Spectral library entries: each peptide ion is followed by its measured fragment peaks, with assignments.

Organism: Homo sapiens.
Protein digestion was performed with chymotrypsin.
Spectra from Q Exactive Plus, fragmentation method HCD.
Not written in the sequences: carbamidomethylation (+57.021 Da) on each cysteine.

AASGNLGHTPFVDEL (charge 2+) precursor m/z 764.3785
101.072	16	?
102.055	40	E immonium
110.072	20	H immonium
115.087	37	a2
120.081	88	F immonium
129.102	53	?
132.102	43	y1
136.076	28	?
143.082	46	b2
166.086	22	?
169.133	17	?
171.113	12	int(LG)
182.081	13	?
197.129	35	?
201.123	19	?
210.026	13	?
215.103	20	int(VD)
215.138	14	?
216.098	21	int(ASG)
217.082	60	int(DE-CO)
227.103	11	?
228.135	13	int(NL)
229.118	12	?
230.113	14	b3
243.134	87	y2-H2O
245.076	100	int(DE)
245.186	14	?
259.105	13	int(SGN)
262.119	49	?
277.119	14	?
316.153	18	?
344.147	14	int(VDE)
358.162	18	y3-H2O
376.171	13	y3
459.223	21	int(PFVD)
513.261	12	?
578.281	13	?
634.310	14	b13(2+)
667.320	19	?
708.345	19	b8
719.360	19	y6
754.348	16	?
791.375	13	b9-H2O
792.367	12	b9-NH3
802.433	12	?
809.389	62	b9
866.421	39	?
866.924	70	?
895.465	12	?
911.440	15	?
959.518	15	?
1010.511	12	?
1014.488	12	y9
1023.531	17	?
1035.490	11	?
1036.495	13	?
1038.503	11	?
1047.548	14	?
1048.550	38	?
1053.512	49	b11
1125.545	16	?
1134.573	18	b12-H2O
1152.579	39	b12
1267.605	22	b13
Confidence: 99%

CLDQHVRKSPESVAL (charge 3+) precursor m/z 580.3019
110.071	17	H immonium
120.081	7	?
129.102	15	?
132.102	99	y1
133.043	17	a1
136.076	6	?
157.133	15	?
159.112	16	?
171.112	9	int(VA)
182.081	7	?
199.107	8	int(PE-CO)
203.139	76	y2
210.025	9	?
215.139	10	?
223.155	8	?
227.102	12	int(PE)
243.133	12	?
246.127	64	a2
251.150	13	?
274.121	13	b2
279.133	100	?
296.125	7	int(SPE-H2O)
314.134	11	int(SPE)
389.149	14	b3
474.567	9	?
479.901	11	?
492.243	7	?
497.585	23	?
497.917	25	?
503.588	29	?
506.922	7	?
512.922	6	?
521.267	8	?
521.597	14	?
527.269	12	?
618.323	12	?
632.322	8	?
632.827	10	?
653.838	7	?
654.261	11	b5
667.839	10	?
675.829	16	b11(2+)
701.831	6	?
710.340	24	b12-H2O(2+)
719.349	34	b12(2+)
733.394	15	y13(2+)
745.864	22	?
751.372	11	?
753.333	13	b6
754.878	42	?
759.877	17	b13-H2O(2+)
760.374	20	b13-NH3(2+)
768.881	34	b13(2+)
782.365	7	?
784.430	12	?
790.406	15	?
795.396	12	b14-H2O(2+)
804.401	26	b14(2+)
835.407	9	?
855.460	7	?
864.396	7	?
881.429	43	?
909.430	7	b7
1020.548	7	?
Confidence: 99%

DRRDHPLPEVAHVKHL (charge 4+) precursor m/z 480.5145
102.055	13	E immonium
104.053	27	?
110.072	96	H immonium
120.081	21	?
129.102	100	?
132.102	53	y1
136.076	26	?
156.077	43	?
159.091	15	?
178.053	10	?
182.081	12	?
188.070	41	?
196.144	10	?
197.128	16	?
197.165	9	?
203.139	10	?
205.097	19	?
210.025	67	?
214.155	10	?
215.140	10	?
227.102	9	?
229.155	9	?
231.124	23	?
236.142	13	?
269.014	44	?
269.161	24	y2
272.135	47	b2
311.736	13	?
317.194	12	y5(2+)
341.656	11	?
395.217	34	?
397.257	11	y3
415.173	9	?
430.191	21	?
443.238	14	?
444.726	14	?
445.733	22	b7(2+)
448.721	16	?
452.246	11	?
452.494	15	?
469.266	10	?
476.511	11	?
486.768	11	?
496.324	10	y4
518.779	13	?
544.783	9	?
558.780	63	b9(2+)
579.300	16	?
579.798	22	?
582.813	15	?
590.650	15	?
602.656	25	?
608.312	25	b10(2+)
618.329	13	?
629.839	11	?
643.833	29	b11(2+)
644.827	14	?
645.319	23	?
692.372	36	?
712.360	9	b12(2+)
784.938	9	?
789.426	20	?
793.935	12	?
825.953	9	?
Confidence: 99%

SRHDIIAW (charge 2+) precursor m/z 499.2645
101.071	2	?
102.055	2	?
110.072	5	H immonium
119.053	4	?
120.081	11	?
129.102	12	?
130.065	3	?
132.081	3	?
134.993	20	?
136.076	2	?
136.989	4	?
146.060	5	?
157.133	2	int(IA-CO)
159.092	23	W immonium
166.086	2	?
182.081	1	?
185.129	4	int(IA)
186.124	3	?
187.087	2	y1-H2O
188.071	100	?
205.097	82	y1
205.117	2	?
210.026	7	?
212.625	2	?
227.113	3	b2-NH3
230.129	5	?
244.141	4	b2
248.617	25	b4(2+)
258.125	4	y2-H2O
276.134	50	y2
276.164	2	?
291.161	12	?
305.159	36	b5(2+)
310.183	2	?
338.698	2	?
340.677	3	?
347.703	18	?
361.701	19	b6(2+)
381.199	2	b3
386.240	1	?
397.220	9	b7(2+)
471.327	3	?
479.202	2	b4-NH3
496.226	68	b4
496.301	2	?
564.287	2	?
567.266	2	?
581.315	3	a5
592.280	3	b5-NH3
593.307	1	?
597.321	2	?
608.325	3	?
609.311	95	b5
609.393	1	?
635.353	2	?
680.346	3	?
694.399	16	a6
705.369	3	b6-NH3
720.402	1	?
721.416	4	?
722.394	56	b6
765.438	18	a7
793.431	44	b7
811.443	1	?
Confidence: 99%